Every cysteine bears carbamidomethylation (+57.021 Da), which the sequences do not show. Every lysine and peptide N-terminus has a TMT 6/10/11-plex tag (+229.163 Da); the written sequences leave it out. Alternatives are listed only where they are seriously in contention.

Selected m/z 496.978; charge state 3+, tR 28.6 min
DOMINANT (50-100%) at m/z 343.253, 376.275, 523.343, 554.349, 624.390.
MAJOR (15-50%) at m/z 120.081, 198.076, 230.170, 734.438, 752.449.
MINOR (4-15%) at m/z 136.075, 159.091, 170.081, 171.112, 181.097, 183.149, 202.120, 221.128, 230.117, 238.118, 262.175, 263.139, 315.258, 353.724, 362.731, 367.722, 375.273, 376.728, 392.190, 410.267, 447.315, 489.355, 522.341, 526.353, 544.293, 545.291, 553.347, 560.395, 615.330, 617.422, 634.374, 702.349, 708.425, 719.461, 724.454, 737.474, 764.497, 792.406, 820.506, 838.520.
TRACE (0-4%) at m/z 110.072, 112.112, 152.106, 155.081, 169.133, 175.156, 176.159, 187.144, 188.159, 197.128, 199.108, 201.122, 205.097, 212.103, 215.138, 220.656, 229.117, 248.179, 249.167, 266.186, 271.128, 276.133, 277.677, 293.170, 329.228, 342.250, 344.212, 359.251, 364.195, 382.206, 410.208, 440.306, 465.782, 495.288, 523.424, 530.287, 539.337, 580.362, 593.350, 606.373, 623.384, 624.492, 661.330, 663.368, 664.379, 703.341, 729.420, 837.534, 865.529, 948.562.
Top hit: LPGGPTLTFK
Reliability: firm, 99%
Explained intensity: 65%
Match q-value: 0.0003
Stretches of unproven order: none
Peak annotations: y1 = 376.275 | y2 = 523.343 | y2++ = 262.175 | y3 = 624.390 | y4 = 737.474 | y5 = 838.520 | b1 = 343.253 | b2 = 440.306 | b4 = 554.349 | b6 = 752.449 | b7 = 865.529 | y1-NH3 = 359.251 | y4-H2O = 719.461 | y5-H2O = 820.506 | b6-H2O = 734.438 | b8-H2O = 948.562 | a1 = 315.258 | a4 = 526.353 | a6 = 724.454 | a7 = 837.534 | int. PG = 155.081 | int. PT-CO = 171.112 | int. PT-H2O = 181.097 | int. TL-CO = 187.144 | int. TL-H2O = 197.128 | int. PT = 199.108 | int. PGG = 212.103 | int. TL = 215.138 | imm(F) = 120.081 | tag ion = 230.170

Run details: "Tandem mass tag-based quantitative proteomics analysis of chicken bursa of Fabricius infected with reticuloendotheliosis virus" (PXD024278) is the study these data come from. The sample was obtained from Gallus gallus. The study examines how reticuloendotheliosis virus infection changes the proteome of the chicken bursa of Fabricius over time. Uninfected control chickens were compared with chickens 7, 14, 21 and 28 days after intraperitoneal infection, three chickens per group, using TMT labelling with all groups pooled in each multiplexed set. Conditions of this sample: strain: specific-pathogen-free chicken; material: bursa of Fabricius; fraction: 8. The proteins underwent trypsin digestion. MS instrument: Q Exactive Plus | fragmentation: HCD.